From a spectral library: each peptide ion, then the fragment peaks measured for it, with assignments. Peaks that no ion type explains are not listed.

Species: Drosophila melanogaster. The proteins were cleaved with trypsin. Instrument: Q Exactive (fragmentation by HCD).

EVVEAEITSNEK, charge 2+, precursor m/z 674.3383
102.056 (14.6%) = a1
129.102 (38.3%) = y1-H2O
130.087 (19.8%) = y1-NH3
147.113 (40.7%) = y1
201.124 (100.0%) = a2
211.107 (13.1%) = b2-H2O
229.119 (53.8%) = b2
258.145 (9.4%) = y2-H2O
276.155 (7.3%) = y2
310.177 (8.6%) = b3-H2O
330.130 (12.0%) = int. EAE
390.199 (13.2%) = y3
429.201 (6.1%) = int. VEAE
432.175 (6.3%) = int. TSNE
477.228 (21.4%) = y4
578.277 (34.1%) = y5
691.361 (16.1%) = y6
820.405 (9.7%) = y7
891.444 (11.9%) = y8
1020.474 (6.6%) = y9
ID confidence: 99%

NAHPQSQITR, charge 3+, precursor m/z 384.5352
101.071 (17.5%) = imm(Q)
110.072 (63.3%) = imm(H)
112.087 (8.1%) = imm(R-NH3)
158.093 (24.9%) = a2
175.119 (100.0%) = y1
181.109 (7.8%) = int. AH-CO
186.124 (6.0%) = y3-H2O++
198.088 (7.2%) = int. QS-H2O
209.105 (15.0%) = int. AH
216.099 (11.3%) = int. QS
226.120 (18.1%) = int. PQ
235.120 (7.4%) = int. HP
259.139 (20.0%) = y2-NH3
276.167 (65.9%) = y2
295.139 (5.6%) = int. PQS-H2O
305.135 (12.5%) = b3-H2O
313.150 (7.1%) = int. PQS
323.147 (13.5%) = b3
389.250 (52.5%) = y3
403.172 (7.3%) = b4-NH3
500.283 (37.8%) = y4-NH3
517.310 (11.2%) = y4
604.340 (11.1%) = y5
715.375 (8.7%) = y6-NH3
732.401 (6.8%) = y6
829.455 (20.0%) = y7
ID confidence: 99%

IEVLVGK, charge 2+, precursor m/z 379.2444
102.055 (16.2%) = imm(E)
129.103 (100.0%) = y1-H2O
130.087 (24.7%) = y1-NH3
147.113 (41.7%) = y1
186.124 (8.5%) = y2-H2O
187.109 (8.5%) = y2-NH3
204.135 (57.2%) = y2
215.139 (31.7%) = a2
243.134 (29.9%) = b2
303.207 (48.5%) = y3
342.200 (9.5%) = b3
416.288 (10.2%) = y4
644.389 (12.9%) = y6
ID confidence: 98%